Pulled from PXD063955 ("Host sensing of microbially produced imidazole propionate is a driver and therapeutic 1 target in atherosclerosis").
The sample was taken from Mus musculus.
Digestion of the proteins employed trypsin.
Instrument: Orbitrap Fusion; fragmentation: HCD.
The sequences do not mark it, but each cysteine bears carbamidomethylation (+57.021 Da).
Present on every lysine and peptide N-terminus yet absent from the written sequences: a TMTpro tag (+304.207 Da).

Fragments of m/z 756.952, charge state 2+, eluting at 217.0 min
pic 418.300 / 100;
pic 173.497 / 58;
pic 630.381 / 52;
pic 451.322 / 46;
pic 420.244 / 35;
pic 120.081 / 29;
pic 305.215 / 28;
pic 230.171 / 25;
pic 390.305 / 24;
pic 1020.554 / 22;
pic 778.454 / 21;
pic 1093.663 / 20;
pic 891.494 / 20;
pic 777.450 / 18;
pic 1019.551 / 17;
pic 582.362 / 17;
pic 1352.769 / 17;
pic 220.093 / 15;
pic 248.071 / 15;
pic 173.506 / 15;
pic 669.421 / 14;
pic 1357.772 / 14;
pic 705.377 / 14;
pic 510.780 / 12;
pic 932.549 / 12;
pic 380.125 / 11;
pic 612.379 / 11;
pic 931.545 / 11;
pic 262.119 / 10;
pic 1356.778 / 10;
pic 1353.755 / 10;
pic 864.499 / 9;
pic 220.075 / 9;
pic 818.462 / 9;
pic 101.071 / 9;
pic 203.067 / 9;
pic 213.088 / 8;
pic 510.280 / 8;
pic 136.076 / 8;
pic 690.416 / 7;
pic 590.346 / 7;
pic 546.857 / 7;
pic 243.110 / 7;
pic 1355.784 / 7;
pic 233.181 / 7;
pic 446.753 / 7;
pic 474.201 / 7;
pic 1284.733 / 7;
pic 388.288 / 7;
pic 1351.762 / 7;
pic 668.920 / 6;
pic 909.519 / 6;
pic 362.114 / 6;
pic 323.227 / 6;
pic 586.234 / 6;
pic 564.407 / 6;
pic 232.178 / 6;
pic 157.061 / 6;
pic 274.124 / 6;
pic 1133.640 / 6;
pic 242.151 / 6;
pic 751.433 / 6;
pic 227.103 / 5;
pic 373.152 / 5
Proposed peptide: N[Deamidated]GIDLLMK, 0.99
PTMs: deamidation on N1
Molecular formula: C55[13C]14H119N11[15N]4O19S
Monoisotopic mass: 1511.8878 Da
Intensity explained: 21%
Cleavages seen: 6 of 7
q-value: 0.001
Protein: Actin-related protein 2/3 complex subunit 5-like protein (Arpc5l, Q9D898)
Location: 103-110
Species: Mus musculus
Interpreted peaks:
305.215 → intact tag
420.244 → b1
451.322 → y1
582.362 → y2
590.346 → b3
705.377 → b4
818.462 → b5
931.545 → b6
932.549 → b6 isotope
1093.663 → y7